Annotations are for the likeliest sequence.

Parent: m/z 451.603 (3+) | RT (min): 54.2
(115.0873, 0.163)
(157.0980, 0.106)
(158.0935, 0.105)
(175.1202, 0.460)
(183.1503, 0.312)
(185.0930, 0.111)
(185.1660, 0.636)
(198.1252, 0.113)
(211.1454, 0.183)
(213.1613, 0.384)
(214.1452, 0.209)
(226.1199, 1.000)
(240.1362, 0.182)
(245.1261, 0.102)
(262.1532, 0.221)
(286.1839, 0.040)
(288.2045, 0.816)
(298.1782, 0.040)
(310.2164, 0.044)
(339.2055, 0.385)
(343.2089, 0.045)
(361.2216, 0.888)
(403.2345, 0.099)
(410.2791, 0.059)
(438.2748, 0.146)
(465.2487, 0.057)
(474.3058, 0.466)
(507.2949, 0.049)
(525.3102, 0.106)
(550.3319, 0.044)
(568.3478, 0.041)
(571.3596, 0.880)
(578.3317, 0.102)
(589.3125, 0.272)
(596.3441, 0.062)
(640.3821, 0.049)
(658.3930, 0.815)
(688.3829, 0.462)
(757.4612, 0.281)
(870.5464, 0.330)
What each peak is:
| m/z | ion |
|---|---|
| 175.12 | y1 +R |
| 262.15 | y2 +S |
| 361.22 | y3 +V |
| 474.31 | y4 +I |
| 571.36 | y5 +P |
| 286.18 | y5++ |
| 658.39 | y6 +S |
| 757.46 | y7 +V |
| 870.55 | y8 +L |
| 596.34 | b6 |
| 158.09 | y1-NH3 |
| 245.13 | y2-NH3 |
| 343.21 | y3-H2O |
| 640.38 | y6-H2O |
| 240.14 | b3-H2O |
| 465.25 | b5-H2O |
| 578.33 | b6-H2O |
| 568.35 | a6 |
| 157.10 | int(SP-CO) |
| 183.15 | int(LP-CO) |
| 185.09 | int(SP) |
| 185.17 | int(LV-CO) |
| 198.13 | int(PQ-CO) |
| 211.15 | int(LP) |
| 213.16 | int(LV) |
| 226.12 | int(PQ) |
| 298.18 | int(SLP) |
| 310.22 | int(PIV) |
| 339.21 | int(LPQ) |
| 438.27 | int(PQLV) |
| 525.31 | int(PQLVS) |
Best hit: GSLPQLVSPIVSR
Confidence: high
Close rivals: none found
Modifications: none | Matched intensity: 80% | Backbone bonds with an ion: 8 of 12 | Precursor neutral mass: 1351.787 Da

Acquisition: The sample was taken from Homo sapiens. Protease for the digest: trypsin. Tandem mass spectra were obtained by HCD.